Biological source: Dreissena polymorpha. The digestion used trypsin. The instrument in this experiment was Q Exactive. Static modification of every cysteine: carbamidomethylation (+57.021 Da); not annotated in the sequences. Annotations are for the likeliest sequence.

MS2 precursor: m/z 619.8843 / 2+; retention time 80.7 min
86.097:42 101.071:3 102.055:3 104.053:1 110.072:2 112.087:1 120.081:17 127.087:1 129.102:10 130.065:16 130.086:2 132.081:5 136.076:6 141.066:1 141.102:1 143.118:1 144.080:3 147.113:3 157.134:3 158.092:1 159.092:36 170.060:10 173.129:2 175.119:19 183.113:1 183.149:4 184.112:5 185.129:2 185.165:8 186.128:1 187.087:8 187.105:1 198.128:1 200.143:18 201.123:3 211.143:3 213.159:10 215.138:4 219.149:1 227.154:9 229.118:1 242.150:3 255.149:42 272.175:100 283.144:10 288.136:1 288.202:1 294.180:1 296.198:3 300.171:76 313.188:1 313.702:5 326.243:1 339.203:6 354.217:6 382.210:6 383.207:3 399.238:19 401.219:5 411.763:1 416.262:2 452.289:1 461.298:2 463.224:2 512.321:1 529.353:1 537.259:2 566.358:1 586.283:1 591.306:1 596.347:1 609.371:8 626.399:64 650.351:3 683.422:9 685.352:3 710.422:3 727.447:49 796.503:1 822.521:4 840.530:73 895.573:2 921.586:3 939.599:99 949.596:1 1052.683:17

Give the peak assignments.
ion	m/z
y1+	175.119
y2+	288.202
y3+	416.262
y5+	626.399
y5++	313.702
y6+	727.447
y7+	840.530
y8+	939.599
y9+	1052.683
b2+	300.171
b3+	399.238
b4+	512.321
b6+	710.422
y1-NH3+	158.092
y5-NH3+	609.371
y7-H2O+	822.521
y7-H2O++	411.763
y8-H2O+	921.586
y8-H2O++	461.298
a2+	272.175
int PI-CO	183.149
int LV-CO	185.165
int PI	211.143
int LV	213.159
int LT	215.138
int IQ	242.150
int LVL	326.243
int PIQ	339.203
int PIQL	452.289
imm L/I	86.097
imm Q	101.071
imm R-NH3	112.087
imm W	159.092

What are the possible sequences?
  WLVLTPIQLR	99%

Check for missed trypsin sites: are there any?
The peptide contains none.

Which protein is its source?
PH domain-containing protein (DPMN_015267, A0A9D4S5E9), residues 262 to 271.

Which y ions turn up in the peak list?
y1, y2, y3, y5, y6, y7, y8 and y9.